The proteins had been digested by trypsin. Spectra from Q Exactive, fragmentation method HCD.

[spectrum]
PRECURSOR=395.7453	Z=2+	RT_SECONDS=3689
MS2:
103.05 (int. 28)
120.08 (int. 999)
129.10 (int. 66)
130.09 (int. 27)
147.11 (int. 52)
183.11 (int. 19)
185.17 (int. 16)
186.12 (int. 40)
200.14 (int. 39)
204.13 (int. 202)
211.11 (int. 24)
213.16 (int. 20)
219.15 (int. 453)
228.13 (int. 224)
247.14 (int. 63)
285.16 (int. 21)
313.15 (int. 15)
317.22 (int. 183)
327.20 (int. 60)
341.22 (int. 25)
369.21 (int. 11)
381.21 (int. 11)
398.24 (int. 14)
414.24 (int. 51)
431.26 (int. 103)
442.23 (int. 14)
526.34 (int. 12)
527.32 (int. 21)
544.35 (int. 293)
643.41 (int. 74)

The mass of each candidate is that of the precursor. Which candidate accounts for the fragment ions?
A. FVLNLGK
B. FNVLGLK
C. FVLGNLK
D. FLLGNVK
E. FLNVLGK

Answer: A (FVLNLGK). Count the b and y ions that match: 7 for A, 3 for B, 5 for C, 3 for D and 4 for E.

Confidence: firm, 99%
Annotated peaks: [(147.11, "y1"), (204.13, "y2"), (317.22, "y3"), (431.26, "y4"), (544.35, "y5"), (643.41, "y6"), (247.14, "b2"), (129.10, "y1-H2O"), (130.09, "y1-NH3"), (186.12, "y2-H2O"), (414.24, "y4-NH3"), (527.32, "y5-NH3"), (219.15, "a2"), (185.17, "internal VL-CO"), (200.14, "internal LN-CO"), (213.16, "internal VL"), (228.13, "internal LN"), (285.16, "internal NLG"), (327.20, "internal VLN"), (341.22, "internal LNL"), (398.24, "internal LNLG"), (120.08, "imm F")]